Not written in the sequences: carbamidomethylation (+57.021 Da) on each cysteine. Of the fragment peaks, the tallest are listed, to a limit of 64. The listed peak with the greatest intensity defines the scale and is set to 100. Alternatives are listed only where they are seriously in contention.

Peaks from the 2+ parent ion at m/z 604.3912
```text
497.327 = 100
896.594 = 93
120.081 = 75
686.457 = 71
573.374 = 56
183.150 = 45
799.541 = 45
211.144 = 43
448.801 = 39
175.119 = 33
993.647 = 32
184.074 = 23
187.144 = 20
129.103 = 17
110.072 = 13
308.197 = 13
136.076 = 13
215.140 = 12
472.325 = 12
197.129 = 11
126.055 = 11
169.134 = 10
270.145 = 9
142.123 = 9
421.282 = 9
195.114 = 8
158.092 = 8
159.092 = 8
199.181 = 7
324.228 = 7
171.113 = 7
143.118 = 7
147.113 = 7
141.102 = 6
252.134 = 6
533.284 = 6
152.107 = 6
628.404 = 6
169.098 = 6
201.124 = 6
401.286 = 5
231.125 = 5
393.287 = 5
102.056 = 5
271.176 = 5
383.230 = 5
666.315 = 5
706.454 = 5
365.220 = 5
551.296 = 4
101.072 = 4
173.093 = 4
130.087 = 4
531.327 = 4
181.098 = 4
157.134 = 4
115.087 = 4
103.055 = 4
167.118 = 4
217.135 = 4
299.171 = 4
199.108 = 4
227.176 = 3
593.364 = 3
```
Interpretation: LTPPLITALLR - secure, 99%
Formula: C57H102N14O14; Precursor error: -1.8 ppm; Intensity explained: 69%; Bond coverage: 8 of 10; Species: Neurospora crassa; Precursor neutral mass: 1206.768 Da
Labelled peaks: y1 175.119, y3 401.286, y4 472.325, y5 573.374, y6 686.457, y7 799.541, y8 896.594, y8²⁺ 448.801, y9 993.647, y9²⁺ 497.327, b2 215.140, y1-NH3 158.092, y2-NH3 271.176, b2-H2O 197.129, a2 187.144, int PP-CO 167.118, int TP-CO 171.113, int TA 173.093, int TP-H2O 181.098, int PL-CO 183.150, int PP 195.114, int TP 199.108, int LI-CO 199.181, int PL 211.144, int LI 227.176, int PPL 308.197, int PLI 324.228, int PPLI 421.282, int PPLITA 593.364

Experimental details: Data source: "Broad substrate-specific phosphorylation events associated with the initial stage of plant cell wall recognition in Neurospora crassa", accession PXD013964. In terms of species, the sample is from Neurospora crassa. Recorded for this sample: strain: FGSC 2489; genotype: wild type; medium: Vogel's salts, pre-grown on 2% sucrose; treatment: D-galacturonic acid + L-rhamnose; dose: 1 mM each; time: 2 minute. Peptides were generated by digestion with trypsin. The peptides were measured on Q Exactive.